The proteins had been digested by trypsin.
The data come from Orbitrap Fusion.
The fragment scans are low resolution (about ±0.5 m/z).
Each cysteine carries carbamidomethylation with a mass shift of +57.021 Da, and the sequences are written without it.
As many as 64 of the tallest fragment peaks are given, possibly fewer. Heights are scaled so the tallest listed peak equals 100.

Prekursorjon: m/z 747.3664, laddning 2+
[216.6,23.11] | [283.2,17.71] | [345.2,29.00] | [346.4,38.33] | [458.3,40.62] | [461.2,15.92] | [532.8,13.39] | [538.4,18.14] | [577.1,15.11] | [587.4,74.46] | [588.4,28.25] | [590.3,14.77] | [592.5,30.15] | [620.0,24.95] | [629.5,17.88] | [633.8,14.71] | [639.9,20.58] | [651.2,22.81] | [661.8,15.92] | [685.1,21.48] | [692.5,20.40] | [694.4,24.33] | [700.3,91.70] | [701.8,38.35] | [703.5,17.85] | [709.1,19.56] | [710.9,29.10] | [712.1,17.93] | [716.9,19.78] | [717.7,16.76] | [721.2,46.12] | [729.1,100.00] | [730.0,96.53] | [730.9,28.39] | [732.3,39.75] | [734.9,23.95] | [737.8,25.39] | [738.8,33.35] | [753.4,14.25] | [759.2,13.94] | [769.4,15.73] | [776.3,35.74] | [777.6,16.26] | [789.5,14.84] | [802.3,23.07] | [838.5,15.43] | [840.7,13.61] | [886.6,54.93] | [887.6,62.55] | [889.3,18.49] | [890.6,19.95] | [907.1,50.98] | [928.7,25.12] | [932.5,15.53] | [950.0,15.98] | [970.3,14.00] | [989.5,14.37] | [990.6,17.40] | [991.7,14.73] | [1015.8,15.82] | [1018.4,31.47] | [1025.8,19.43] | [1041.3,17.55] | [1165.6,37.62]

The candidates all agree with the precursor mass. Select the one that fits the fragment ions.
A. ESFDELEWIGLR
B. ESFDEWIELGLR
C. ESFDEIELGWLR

B, i.e. ESFDEWIELGLR.

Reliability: confident
Annotation:
345.2,y3
458.3,y4
461.2,b4-18
587.4,y5
588.4,y5 M+1
590.3,b5-18
700.3,y6
776.3,b6-18
886.6,y7
889.3,b7-18
1018.4,b8-18